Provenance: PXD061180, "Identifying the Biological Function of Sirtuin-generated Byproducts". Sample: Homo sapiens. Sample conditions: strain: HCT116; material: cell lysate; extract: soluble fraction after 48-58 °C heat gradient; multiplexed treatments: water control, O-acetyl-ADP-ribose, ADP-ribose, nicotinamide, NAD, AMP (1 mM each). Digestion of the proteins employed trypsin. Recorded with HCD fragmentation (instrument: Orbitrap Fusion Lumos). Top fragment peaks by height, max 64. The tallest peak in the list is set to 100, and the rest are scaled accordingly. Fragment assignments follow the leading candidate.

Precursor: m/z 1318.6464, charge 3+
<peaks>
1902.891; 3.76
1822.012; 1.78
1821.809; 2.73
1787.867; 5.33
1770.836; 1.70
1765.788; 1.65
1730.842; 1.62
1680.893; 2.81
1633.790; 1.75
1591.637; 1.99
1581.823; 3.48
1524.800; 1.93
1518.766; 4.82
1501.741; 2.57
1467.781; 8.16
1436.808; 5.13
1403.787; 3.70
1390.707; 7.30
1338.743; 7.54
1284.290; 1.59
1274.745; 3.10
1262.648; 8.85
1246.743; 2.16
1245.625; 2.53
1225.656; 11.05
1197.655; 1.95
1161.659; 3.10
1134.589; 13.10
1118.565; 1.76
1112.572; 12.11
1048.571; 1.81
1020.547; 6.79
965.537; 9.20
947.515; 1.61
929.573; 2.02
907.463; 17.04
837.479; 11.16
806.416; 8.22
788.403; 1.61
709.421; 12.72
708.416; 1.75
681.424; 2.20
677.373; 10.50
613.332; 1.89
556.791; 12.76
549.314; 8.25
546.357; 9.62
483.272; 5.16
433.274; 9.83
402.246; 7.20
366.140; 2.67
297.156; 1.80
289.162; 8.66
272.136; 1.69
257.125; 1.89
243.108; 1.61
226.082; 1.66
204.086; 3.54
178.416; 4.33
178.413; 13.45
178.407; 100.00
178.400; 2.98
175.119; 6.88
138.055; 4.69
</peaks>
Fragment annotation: 175.119 y1, 289.162 y2, 402.246 y3, 549.314 y4, 677.373 y5, 806.416 y6, 907.463 y7, 1020.547 y8, 1134.589 y9, 1262.648 y10, 1390.707 y11, 1518.766 y12, 1633.790 y13, 1730.842 y14, 1787.867 y15, 1902.891 y16, 433.274 b1, 546.357 b2, 709.421 b3, 837.479 b4, 965.537 b5, 1112.572 b6, 1225.656 b7, 1338.743 b8, 1467.781 b9, 1524.800 b10, 1581.823 b11, 1680.893 b12, 272.136 y2-NH3, 788.403 y6-H2O, 1245.625 y10-NH3, 1501.741 y12-NH3, 1770.836 y15-NH3, 1048.571 b6-CH4SO, 1161.659 b7-CH4SO, 1274.745 b8-CH4SO, 1403.787 b9-CH4SO, 681.424 a3, 1197.655 a7, 243.108 int NQ, 257.125 int QQ
Call: [TMTpro]-QIYQQM[Oxidation]LLEGGVNQEDGPDQQQNLTEQFLNR
Chance of being right: 99%
Modifications: a TMTpro tag on the N-terminus and oxidation on M6; Molecular formula: C162[13C]7H266N46[15N]2O59S; Monoisotopic mass: 3952.9186 Da; Precursor mass error: -0.3 ppm; Bonds covered: 28 of 30; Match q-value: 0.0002; Measured neutral mass: 3952.917 Da